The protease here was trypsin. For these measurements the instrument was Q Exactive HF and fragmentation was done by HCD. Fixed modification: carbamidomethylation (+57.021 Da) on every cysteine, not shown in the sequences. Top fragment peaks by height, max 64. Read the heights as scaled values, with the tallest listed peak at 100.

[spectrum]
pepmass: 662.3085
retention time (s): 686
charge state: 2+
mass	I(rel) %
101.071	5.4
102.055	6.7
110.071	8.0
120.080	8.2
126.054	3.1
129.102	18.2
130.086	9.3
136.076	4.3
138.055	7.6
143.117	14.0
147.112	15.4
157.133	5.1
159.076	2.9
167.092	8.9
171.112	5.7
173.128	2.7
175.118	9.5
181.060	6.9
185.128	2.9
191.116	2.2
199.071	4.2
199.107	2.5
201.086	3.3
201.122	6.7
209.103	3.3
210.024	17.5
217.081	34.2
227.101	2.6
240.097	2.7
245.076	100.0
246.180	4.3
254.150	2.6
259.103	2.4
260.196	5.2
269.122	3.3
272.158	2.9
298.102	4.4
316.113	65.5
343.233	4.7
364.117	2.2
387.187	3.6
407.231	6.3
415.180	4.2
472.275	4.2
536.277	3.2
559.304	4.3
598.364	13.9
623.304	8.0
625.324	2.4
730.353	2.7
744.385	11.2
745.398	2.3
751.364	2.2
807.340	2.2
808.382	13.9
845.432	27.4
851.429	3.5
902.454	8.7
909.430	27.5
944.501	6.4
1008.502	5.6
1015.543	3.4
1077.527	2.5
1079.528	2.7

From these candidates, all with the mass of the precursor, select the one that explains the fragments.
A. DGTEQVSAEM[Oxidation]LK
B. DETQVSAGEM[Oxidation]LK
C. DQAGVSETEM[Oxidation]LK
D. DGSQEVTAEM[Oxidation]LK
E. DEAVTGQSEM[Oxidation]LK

DEAVTGQSEM[Oxidation]LK (E).

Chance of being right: 99%
What each peak is: 245.076 [b2]; 316.113 [b3]; 217.081 [a2]; 909.430 [y8]; 845.432 [y8-CH4SO]; 129.102 [y1-H2O]; 147.112 [y1]; 143.117 [internal AV-CO]; 808.382 [y7]; 744.385 [y7-CH4SO]; 130.086 [y1-NH3]; 623.304 [y5]; 201.122 [internal VT]; 102.055 [imm(E)]; 944.501 [y9-CH4SO]; 407.231 [y3]; 171.112 [internal AV]; 1008.502 [y9]; 101.071 [imm(Q)]; 260.196 [y2]; 343.233 [y3-CH4SO]; 298.102 [b3-H2O]; 559.304 [y5-CH4SO]; 415.180 [b4]; 472.275 [y4-CH4SO]; 387.187 [a4]; 1015.543 [y10-CH4SO]; 201.086 [internal EA]; 536.277 [y4]; 159.076 [internal TG]; 272.158 [internal AVT]; 1079.528 [y10]; 173.128 [internal VT-CO]; 254.150 [internal AVT-H2O]; 751.364 [y6]; 364.117 [internal SEM[Oxidation]]